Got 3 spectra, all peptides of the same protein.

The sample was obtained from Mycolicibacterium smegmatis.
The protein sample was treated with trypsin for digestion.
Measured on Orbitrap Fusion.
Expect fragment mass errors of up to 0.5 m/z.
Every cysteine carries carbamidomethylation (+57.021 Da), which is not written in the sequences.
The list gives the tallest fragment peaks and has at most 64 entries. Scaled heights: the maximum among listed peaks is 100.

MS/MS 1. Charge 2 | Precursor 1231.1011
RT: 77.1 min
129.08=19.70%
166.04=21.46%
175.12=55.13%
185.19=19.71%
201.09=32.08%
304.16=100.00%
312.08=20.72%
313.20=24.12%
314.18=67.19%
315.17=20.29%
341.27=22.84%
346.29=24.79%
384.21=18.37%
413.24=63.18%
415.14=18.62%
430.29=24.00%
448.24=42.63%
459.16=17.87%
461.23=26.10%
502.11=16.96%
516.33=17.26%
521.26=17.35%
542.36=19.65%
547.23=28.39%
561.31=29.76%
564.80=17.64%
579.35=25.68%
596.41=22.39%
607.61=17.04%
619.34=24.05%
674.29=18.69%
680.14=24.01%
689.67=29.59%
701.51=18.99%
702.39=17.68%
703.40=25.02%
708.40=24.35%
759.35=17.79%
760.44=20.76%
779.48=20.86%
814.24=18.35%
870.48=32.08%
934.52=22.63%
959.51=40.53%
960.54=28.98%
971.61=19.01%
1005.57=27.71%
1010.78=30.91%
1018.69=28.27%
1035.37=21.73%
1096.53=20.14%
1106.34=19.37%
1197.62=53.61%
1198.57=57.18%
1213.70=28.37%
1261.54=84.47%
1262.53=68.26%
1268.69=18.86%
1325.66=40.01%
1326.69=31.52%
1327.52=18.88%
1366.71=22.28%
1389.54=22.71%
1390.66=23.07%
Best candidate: AEIVVM[Oxidation]SNVLGAPETPAM[Oxidation]SLDER (0.99)
Peak annotations:
129.08=19.70% ?
166.04=21.46% ?
175.12=55.13% y1
185.19=19.71% ?
201.09=32.08% b2
304.16=100.00% y2
312.08=20.72% ?
313.20=24.12% ?
314.18=67.19% b3
315.17=20.29% ?
341.27=22.84% ?
346.29=24.79% ?
384.21=18.37% ?
413.24=63.18% b4
415.14=18.62% ?
430.29=24.00% ?
448.24=42.63% ?
459.16=17.87% ?
461.23=26.10% ?
502.11=16.96% ?
516.33=17.26% ?
521.26=17.35% ?
542.36=19.65% ?
547.23=28.39% ?
561.31=29.76% ?
564.80=17.64% ?
579.35=25.68% ?
596.41=22.39% ?
607.61=17.04% ?
619.34=24.05% y5
674.29=18.69% ?
680.14=24.01% ?
689.67=29.59% ?
701.51=18.99% ?
702.39=17.68% ?
703.40=25.02% ?
708.40=24.35% ?
759.35=17.79% ?
760.44=20.76% ?
779.48=20.86% ?
814.24=18.35% ?
870.48=32.08% ?
934.52=22.63% y8
959.51=40.53% b9
960.54=28.98% b9 13C
971.61=19.01% ?
1005.57=27.71% ?
1010.78=30.91% ?
1018.69=28.27% ?
1035.37=21.73% y9
1096.53=20.14% ?
1106.34=19.37% ?
1197.62=53.61% ?
1198.57=57.18% ?
1213.70=28.37% ?
1261.54=84.47% y11
1262.53=68.26% y11 13C
1268.69=18.86% ?
1325.66=40.01% ?
1326.69=31.52% ?
1327.52=18.88% ?
1366.71=22.28% ?
1389.54=22.71% y13
1390.66=23.07% y13 13C

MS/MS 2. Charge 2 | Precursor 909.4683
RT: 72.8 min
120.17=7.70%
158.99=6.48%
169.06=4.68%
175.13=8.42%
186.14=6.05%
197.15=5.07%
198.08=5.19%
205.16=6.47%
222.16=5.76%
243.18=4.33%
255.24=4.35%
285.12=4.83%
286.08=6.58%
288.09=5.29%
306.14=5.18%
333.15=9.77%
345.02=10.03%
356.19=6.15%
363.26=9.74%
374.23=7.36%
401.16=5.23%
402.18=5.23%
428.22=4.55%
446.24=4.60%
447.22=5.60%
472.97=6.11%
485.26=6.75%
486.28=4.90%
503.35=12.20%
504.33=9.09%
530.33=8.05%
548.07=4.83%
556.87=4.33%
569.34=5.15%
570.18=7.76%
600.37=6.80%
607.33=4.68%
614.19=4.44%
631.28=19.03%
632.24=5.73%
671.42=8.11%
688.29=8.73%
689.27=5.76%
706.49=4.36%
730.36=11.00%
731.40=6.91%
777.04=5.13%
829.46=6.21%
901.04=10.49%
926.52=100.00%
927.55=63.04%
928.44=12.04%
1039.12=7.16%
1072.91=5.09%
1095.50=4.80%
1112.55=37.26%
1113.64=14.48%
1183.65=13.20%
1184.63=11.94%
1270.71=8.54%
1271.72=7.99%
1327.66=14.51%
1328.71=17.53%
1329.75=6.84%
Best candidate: SAFGQGSAWPVVQTVQR (0.99)
Peak annotations:
120.17=7.70% imm F
158.99=6.48% ?
169.06=4.68% ?
175.13=8.42% y1
186.14=6.05% ?
197.15=5.07% ?
198.08=5.19% ?
205.16=6.47% ?
222.16=5.76% ?
243.18=4.33% ?
255.24=4.35% ?
285.12=4.83% y2-H2O
286.08=6.58% y2-NH3
288.09=5.29% b3-H2O
306.14=5.18% b3
333.15=9.77% ?
345.02=10.03% b4-H2O
356.19=6.15% ?
363.26=9.74% b4
374.23=7.36% ?
401.16=5.23% ?
402.18=5.23% y3
428.22=4.55% ?
446.24=4.60% ?
447.22=5.60% ?
472.97=6.11% ?
485.26=6.75% y4-H2O
486.28=4.90% ?
503.35=12.20% y4
504.33=9.09% ?
530.33=8.05% b6-H2O
548.07=4.83% ?
556.87=4.33% y9^2+
569.34=5.15% ?
570.18=7.76% ?
600.37=6.80% ?
607.33=4.68% a7
614.19=4.44% ?
631.28=19.03% y5
632.24=5.73% y5 13C
671.42=8.11% ?
688.29=8.73% b8-H2O
689.27=5.76% ?
706.49=4.36% ?
730.36=11.00% y6
731.40=6.91% ?
777.04=5.13% ?
829.46=6.21% y7
901.04=10.49% ?
926.52=100.00% y8
927.55=63.04% y8 13C
928.44=12.04% ?
1039.12=7.16% ?
1072.91=5.09% ?
1095.50=4.80% y9-NH3
1112.55=37.26% y9
1113.64=14.48% y9 13C
1183.65=13.20% y10
1184.63=11.94% y10 13C
1270.71=8.54% y11
1271.72=7.99% y11 13C
1327.66=14.51% y12
1328.71=17.53% ?
1329.75=6.84% ?

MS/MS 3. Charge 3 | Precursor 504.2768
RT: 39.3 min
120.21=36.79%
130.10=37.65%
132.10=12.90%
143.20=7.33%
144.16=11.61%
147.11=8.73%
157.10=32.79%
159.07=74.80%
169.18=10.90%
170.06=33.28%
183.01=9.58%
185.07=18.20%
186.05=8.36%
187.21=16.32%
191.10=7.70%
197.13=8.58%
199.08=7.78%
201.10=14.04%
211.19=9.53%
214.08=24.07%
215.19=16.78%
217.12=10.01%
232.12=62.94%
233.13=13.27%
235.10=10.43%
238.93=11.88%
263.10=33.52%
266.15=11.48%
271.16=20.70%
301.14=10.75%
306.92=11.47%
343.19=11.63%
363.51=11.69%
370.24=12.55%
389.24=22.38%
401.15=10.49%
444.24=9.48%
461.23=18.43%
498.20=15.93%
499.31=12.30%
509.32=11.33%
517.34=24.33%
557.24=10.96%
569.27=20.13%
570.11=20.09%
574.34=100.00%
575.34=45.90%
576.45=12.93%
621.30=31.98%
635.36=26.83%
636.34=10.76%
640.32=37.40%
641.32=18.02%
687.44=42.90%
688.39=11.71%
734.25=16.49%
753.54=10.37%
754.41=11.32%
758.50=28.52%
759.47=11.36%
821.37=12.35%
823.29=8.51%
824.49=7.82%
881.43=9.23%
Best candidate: MTHQAAIALGQTLR (0.99)
Peak annotations:
120.21=36.79% ?
130.10=37.65% ?
132.10=12.90% ?
143.20=7.33% ?
144.16=11.61% ?
147.11=8.73% ?
157.10=32.79% y1-H2O
159.07=74.80% ?
169.18=10.90% ?
170.06=33.28% ?
183.01=9.58% ?
185.07=18.20% ?
186.05=8.36% ?
187.21=16.32% ?
191.10=7.70% ?
197.13=8.58% ?
199.08=7.78% ?
201.10=14.04% ?
211.19=9.53% ?
214.08=24.07% ?
215.19=16.78% ?
217.12=10.01% ?
232.12=62.94% ?
233.13=13.27% ?
235.10=10.43% ?
238.93=11.88% ?
263.10=33.52% ?
266.15=11.48% ?
271.16=20.70% y2-NH3
301.14=10.75% ?
306.92=11.47% ?
343.19=11.63% ?
363.51=11.69% ?
370.24=12.55% b3
389.24=22.38% y3
401.15=10.49% ?
444.24=9.48% ?
461.23=18.43% ?
498.20=15.93% b4
499.31=12.30% ?
509.32=11.33% ?
517.34=24.33% y4
557.24=10.96% ?
569.27=20.13% b5
570.11=20.09% ?
574.34=100.00% y5
575.34=45.90% y5 13C
576.45=12.93% ?
621.30=31.98% ?
635.36=26.83% ?
636.34=10.76% ?
640.32=37.40% b6
641.32=18.02% b6 13C
687.44=42.90% y6
688.39=11.71% y6 13C
734.25=16.49% ?
753.54=10.37% ?
754.41=11.32% ?
758.50=28.52% y7
759.47=11.36% y7 13C
821.37=12.35% ?
823.29=8.51% ?
824.49=7.82% ?
881.43=9.23% ?

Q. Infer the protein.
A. N5-carboxyaminoimidazole ribonucleotide synthase (purK, I7FHE6).

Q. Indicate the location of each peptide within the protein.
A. MTHQAAIALGQTLR (29-42), SAFGQGSAWPVVQTVQR (208-224), AEIVVMSNVLGAPETPAMSLDER (319-341).

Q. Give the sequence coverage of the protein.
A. 54 of 411 residues (13%).